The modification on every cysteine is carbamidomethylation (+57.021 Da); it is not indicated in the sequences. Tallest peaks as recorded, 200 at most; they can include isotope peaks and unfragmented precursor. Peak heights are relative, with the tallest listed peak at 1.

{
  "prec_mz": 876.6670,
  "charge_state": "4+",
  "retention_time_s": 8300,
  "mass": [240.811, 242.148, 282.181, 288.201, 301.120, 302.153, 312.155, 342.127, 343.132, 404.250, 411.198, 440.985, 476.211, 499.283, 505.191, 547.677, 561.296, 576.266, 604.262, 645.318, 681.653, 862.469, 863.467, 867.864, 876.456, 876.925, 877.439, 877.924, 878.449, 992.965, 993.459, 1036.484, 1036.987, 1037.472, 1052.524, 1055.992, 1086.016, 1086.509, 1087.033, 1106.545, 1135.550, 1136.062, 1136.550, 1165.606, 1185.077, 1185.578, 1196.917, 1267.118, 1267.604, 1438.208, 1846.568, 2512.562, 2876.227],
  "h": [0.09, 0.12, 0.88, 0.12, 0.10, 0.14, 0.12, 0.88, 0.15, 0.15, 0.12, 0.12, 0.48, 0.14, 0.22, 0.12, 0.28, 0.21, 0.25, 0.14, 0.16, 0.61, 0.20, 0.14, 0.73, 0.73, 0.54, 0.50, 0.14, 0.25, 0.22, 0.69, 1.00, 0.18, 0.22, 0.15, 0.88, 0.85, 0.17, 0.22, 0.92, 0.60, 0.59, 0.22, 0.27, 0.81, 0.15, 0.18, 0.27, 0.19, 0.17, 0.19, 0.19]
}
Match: [Acetyl]-TVVCEPEDYVVVSTEMQSSESKDTSLETRR - 60%
Identified fragments: [(342.127, "PED internal"), (343.132, "PED internal 13C"), (505.191, "PEDY internal"), (604.262, "PEDYV internal"), (862.469, "y7"), (863.467, "y7 13C"), (992.965, "y17²⁺"), (993.459, "y17²⁺ 13C"), (1036.484, "y18²⁺"), (1036.987, "y18²⁺ 13C"), (1086.016, "y19²⁺"), (1086.509, "y19²⁺ 13C"), (1135.550, "y20²⁺"), (1136.062, "y20²⁺ 13C"), (1185.077, "y21²⁺")]

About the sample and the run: The origin of the sample is Homo sapiens. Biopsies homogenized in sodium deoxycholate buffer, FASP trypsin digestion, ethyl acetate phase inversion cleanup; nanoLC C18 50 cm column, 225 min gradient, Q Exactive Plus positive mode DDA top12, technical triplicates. Tandem mass spectra were obtained by HCD.